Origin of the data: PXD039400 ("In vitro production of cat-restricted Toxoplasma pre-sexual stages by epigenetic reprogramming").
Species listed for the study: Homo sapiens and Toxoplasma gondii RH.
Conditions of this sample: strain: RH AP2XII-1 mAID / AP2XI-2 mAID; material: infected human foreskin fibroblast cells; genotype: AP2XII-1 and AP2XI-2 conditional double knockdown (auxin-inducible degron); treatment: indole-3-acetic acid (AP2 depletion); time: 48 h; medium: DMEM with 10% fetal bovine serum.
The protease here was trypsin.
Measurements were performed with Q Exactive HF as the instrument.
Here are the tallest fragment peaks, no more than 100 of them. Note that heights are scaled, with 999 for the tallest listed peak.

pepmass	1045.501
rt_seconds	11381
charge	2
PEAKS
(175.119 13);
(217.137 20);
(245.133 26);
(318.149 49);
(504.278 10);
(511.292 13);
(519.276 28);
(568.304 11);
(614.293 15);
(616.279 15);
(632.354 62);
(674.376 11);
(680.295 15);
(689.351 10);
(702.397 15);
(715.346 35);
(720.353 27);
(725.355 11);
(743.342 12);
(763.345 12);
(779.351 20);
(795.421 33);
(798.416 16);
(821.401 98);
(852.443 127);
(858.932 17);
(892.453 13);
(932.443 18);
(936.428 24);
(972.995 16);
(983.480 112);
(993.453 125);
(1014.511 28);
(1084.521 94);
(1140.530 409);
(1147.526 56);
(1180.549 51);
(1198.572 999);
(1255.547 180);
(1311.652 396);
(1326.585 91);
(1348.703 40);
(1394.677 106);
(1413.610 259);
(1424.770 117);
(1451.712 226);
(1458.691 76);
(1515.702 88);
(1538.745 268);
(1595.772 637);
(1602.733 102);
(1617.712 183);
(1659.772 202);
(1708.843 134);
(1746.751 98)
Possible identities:
1. VAM(+15.99)IGSGM(+15.99)IGGTMGYLC(+57.02)ALR (prob. 0.99)
Mods: oxidation on M3, oxidation on M8 and carbamidomethylation on C17
Formula: C87H148N24O27S4
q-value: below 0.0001
Protein's organism: Toxoplasma gondii
Neutral mass: 2088.987 Da
Stretches of unproven order: V1-M3, C17-L19
Fragment assignments:
175.119	y1
318.149	b3
511.292	b6-CH4SO
519.276	y4
614.293	b7-H2O
632.354	y5
715.346	b8-CH4SO
779.351	b8
795.421	y6
852.443	y7
983.480	y8
1084.521	y9
1180.549	y11-H2O
1198.572	y11
1311.652	y12
1451.712	y14-CH4SO
1458.691	y13
1515.702	y14
1538.745	y15-CH4SO
1595.772	y16-CH4SO
1602.733	y15
1659.772	y16
1708.843	y17-CH4SO
Probable second peptide in the scan: MLVEGFSADFGDTSEELSR/2 at m/z 1045.47, with b2 245.133, y4 504.278, y6 720.353, y7 821.401, y8 936.428, y9 993.453, y11 1255.547, y12 1326.585, y13 1413.610, y15 1617.712, y16 1746.751